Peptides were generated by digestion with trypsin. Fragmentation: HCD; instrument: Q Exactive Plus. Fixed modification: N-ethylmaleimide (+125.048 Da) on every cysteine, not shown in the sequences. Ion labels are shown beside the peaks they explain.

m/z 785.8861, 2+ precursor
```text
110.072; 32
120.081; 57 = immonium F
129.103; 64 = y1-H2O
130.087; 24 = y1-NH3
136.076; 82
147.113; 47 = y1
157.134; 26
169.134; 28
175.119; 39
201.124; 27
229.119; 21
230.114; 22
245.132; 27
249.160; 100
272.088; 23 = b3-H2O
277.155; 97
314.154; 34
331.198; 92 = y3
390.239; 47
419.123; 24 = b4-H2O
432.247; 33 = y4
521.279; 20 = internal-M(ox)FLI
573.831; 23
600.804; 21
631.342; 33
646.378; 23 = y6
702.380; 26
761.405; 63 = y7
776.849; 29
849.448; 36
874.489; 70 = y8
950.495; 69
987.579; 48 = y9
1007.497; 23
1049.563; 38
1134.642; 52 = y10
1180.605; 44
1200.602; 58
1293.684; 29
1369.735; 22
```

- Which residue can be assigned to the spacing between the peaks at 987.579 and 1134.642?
  With a residue mass of 147.068, phenylalanine (F) matches the gap of 147.063.

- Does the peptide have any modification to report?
  Yes: oxidation on M4.

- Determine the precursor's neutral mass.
  First m/z − 1.00728, then × 2: 1569.758 Da.

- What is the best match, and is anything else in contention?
  DSSM(ox)FLIDLTTPSK
Conf.: 99%

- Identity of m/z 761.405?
  The m/z 761.405 peak is y7, meaning the last 7 residues (DLTTPSK), charge 1+.

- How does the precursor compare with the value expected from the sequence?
  Error -1.3 ppm vs. calculated m/z 785.8871.

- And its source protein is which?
  Titin (clone 1.14, B7Z0I8), residues 301 to 314; it is shared, with other genes numbering 1.